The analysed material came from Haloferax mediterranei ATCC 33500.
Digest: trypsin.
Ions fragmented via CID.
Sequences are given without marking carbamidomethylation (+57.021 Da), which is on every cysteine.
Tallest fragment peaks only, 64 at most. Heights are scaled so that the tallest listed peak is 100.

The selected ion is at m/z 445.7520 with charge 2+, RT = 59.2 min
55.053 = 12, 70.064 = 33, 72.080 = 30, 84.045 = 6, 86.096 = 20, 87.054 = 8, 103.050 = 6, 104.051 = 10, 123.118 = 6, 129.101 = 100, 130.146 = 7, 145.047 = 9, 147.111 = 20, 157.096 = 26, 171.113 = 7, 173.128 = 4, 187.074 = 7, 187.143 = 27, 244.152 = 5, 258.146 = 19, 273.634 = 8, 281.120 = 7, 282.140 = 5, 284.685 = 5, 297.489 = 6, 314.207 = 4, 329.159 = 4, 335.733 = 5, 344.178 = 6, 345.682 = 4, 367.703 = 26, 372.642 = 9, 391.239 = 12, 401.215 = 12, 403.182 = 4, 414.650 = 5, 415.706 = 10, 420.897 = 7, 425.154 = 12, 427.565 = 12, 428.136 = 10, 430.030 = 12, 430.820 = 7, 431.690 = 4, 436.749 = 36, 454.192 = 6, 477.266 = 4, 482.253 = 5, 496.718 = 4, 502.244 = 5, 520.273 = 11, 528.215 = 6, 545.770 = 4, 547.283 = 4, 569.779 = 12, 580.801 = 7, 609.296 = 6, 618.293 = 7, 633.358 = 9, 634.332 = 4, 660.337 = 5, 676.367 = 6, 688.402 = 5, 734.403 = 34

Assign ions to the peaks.
* 147.111 = y1
* 391.239 = y3
* 520.273 = y4
* 633.358 = y5
* 734.403 = y6
* 367.703 = y6^2+
* 157.096 = b2
* 258.146 = b3
* 482.253 = b5-H2O
* 129.101 = a2
* 436.749 = precursor-H2O^2+
* 314.207 = VTL internal
* 344.178 = TLE internal
* 70.064 = imm. P
* 72.080 = imm. V
* 86.096 = imm. L/I

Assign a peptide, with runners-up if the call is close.
GVTLEFPK, 0.99

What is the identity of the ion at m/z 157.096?
Ion b2 is the peak at m/z 157.096: the first 2 residues (GV), charge 1+.

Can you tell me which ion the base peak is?
The ion at m/z 129.101 is a2, corresponding to the first 2 residues (GV), charge 1+, minus CO.

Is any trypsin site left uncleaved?
Missed sites: 0.

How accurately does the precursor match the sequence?
The calculated m/z is 445.7527, so the error is -1.7 ppm.